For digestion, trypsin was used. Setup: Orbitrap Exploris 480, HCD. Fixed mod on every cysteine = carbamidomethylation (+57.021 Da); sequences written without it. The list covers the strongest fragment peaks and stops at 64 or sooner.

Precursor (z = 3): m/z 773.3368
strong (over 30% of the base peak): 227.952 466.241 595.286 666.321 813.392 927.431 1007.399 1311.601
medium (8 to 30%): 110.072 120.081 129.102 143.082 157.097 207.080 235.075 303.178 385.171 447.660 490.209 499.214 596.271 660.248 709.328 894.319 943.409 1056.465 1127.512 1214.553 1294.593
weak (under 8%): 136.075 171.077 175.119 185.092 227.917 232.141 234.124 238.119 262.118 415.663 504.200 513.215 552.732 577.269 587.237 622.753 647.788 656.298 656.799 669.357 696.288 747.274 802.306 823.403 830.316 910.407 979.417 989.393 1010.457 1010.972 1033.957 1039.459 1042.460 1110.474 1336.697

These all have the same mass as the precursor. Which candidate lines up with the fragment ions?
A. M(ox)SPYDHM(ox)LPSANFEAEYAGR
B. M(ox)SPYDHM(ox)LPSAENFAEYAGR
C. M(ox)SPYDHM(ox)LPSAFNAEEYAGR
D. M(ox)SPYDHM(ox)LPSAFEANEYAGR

M(ox)SPYDHM(ox)LPSAENFAEYAGR, listed as B.

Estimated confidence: near certain, 99%
Annotated peaks: 175.119: y1, 232.141: y2, 303.178: y3, 466.241: y4, 595.286: y5, 666.321: y6, 813.392: y7, 927.431: y8, 1056.465: y9, 1127.512: y10, 1214.553: y11, 1311.601: y12, 656.298: y12 2+, 1042.460: y18 2+, 235.075: b2, 747.274: b6, 894.319: b7, 447.660: b7 2+, 1007.399: b8, 504.200: b8 2+, 552.732: b9 2+, 696.288: b12 2+, 577.269: y5-H2O, 910.407: y8-NH3, 1039.459: y9-NH3, 1110.474: y10-NH3, 647.788: y12-NH3 2+, 1033.957: y18-NH3 2+, 171.077: b2-CH4SO, 830.316: b7-CH4SO, 989.393: b8-H2O, 587.237: b10-H2O 2+, 622.753: b11-H2O 2+, 207.080: a2, 157.097: internal-SP-CO, 185.092: internal-SP, 234.124: internal-NF-CO, 262.118: internal-NF, 385.171: internal-PSAE, 499.214: internal-PSAEN, 513.215: internal-DHM(ox)L, 660.248: internal-PYDHM(ox), 110.072: H immonium, 120.081: F immonium, 136.075: Y immonium, 656.799: y12 2+ isotope